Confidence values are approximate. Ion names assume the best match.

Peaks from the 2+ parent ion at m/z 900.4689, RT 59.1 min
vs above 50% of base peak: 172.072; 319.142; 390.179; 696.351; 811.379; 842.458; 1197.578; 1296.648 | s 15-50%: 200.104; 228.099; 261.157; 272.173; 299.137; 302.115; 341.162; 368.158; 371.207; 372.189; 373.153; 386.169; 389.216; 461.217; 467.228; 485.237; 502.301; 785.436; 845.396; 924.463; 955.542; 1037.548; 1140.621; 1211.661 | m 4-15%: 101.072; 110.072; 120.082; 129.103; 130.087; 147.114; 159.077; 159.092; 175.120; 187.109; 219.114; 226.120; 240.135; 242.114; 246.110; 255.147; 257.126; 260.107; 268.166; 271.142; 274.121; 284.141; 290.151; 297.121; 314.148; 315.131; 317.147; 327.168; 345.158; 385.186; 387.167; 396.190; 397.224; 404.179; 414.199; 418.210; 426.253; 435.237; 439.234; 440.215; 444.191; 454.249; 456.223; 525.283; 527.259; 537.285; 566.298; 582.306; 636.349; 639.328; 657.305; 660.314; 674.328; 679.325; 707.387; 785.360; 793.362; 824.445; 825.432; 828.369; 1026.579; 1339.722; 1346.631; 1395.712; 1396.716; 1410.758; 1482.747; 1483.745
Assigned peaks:
* 147.11 = y1 +K
* 261.16 = y2 +N
* 389.22 = y3 +Q
* 502.30 = y4 +I
* 785.44 = y6 +PW
* 842.46 = y7 +G
* 955.54 = y8 +I
* 1026.58 = y9 +A
* 1140.62 = y10 +N
* 1211.66 = y11 +A
* 1339.72 = y12 +Q
* 1410.76 = y13 +A
* 172.07 = b1 +[+43.0058]-Q
* 319.14 = b2 +F
* 390.18 = b3 +A
* 461.22 = b4 +A
* 660.31 = b6 +QA
* 845.40 = b8 +NA
* 129.10 = y1-H2O
* 130.09 = y1-NH3
* 371.21 = y3-H2O
* 372.19 = y3-NH3
* 825.43 = y7-NH3
* 302.12 = b2-NH3
* 373.15 = b3-NH3
* 444.19 = b4-NH3
* 828.37 = b8-NH3
* 200.10 = int. AQ
* 219.11 = int. FA
* 257.13 = int. ANA
* 268.17 = int. IGP
* 271.14 = int. AAQ
* 284.14 = int. PW
* 290.15 = int. FAA
* 314.15 = int. QAN
* 341.16 = int. GPW
* 385.19 = int. AQAN
* 397.22 = int. PWI
* 418.21 = int. FAAQ
* 454.25 = int. IGPW
* 525.28 = int. PWIQ
* 639.33 = int. PWIQN
* 101.07 = imm(Q)
* 120.08 = imm(F)
* 159.09 = imm(W)
Peptide call: [+43.0058]-QFAAQANAIGPWIQNK (prob. 0.99)
Molecular formula: C81H122N24O23; Calculated monoisotopic mass: 1798.9115 Da; Mass error: +6.5 ppm

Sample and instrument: The sample analysed here came from Homo sapiens. Proteins were digested with trypsin. Fragmentation mode: HCD.